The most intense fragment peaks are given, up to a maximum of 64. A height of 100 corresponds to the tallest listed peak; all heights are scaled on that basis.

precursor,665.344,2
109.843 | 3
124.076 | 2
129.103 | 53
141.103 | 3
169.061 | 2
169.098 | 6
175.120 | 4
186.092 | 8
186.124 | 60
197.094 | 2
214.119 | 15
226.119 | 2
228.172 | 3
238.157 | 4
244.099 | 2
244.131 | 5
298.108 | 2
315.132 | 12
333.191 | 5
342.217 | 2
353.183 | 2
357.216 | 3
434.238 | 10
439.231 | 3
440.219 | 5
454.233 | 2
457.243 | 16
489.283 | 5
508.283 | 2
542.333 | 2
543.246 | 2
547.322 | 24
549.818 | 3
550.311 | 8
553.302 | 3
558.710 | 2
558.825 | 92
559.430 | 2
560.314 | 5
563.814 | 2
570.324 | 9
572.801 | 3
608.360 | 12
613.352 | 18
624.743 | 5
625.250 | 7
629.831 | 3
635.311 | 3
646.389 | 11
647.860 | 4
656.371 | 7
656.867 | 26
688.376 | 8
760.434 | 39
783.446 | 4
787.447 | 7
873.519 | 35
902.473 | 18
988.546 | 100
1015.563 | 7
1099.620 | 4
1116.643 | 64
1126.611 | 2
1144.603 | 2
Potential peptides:
1. ANEIDVQAGREK (confidence 0.90)
Monoisotopic mass: 1328.6684 Da; Matched intensity: 18%; Cleavages seen: 8 of 11; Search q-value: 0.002; Protein: Gamma-glutamyl phosphate reductase (proA, A0A1M6FHS5); Residues: 52-63; Specificity: one end was not made by the enzyme; Order not shown by the fragments: G9-K12
Ion assignments: 129.10 -> y1-H2O+, 902.47 -> y8+, 315.13 -> b3+, 186.09 -> b2+, 688.38 -> y6+, 1015.56 -> y9+, 787.45 -> y7+, 560.31 -> y5+, 489.28 -> y4+, 629.83 -> y11++, 572.80 -> y10++, 508.28 -> y9++, 298.11 -> b3-NH3+, 169.06 -> b2-NH3+, 1144.60 -> y10+, 1126.61 -> y10-H2O+, 543.25 -> b5+

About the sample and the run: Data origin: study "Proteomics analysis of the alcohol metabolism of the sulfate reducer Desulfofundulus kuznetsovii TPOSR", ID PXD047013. This one is from Desulfofundulus sp. TPOSR. Conditions of this sample: strain: TPOSR (DSM 110707); genome: GCF_011393055.1; material: cells; treatment: lactate (20 mM) as electron donor; time: mid-exponential phase. Protein cleavage by trypsin. Acquisition: HCD on Orbitrap Exploris 480.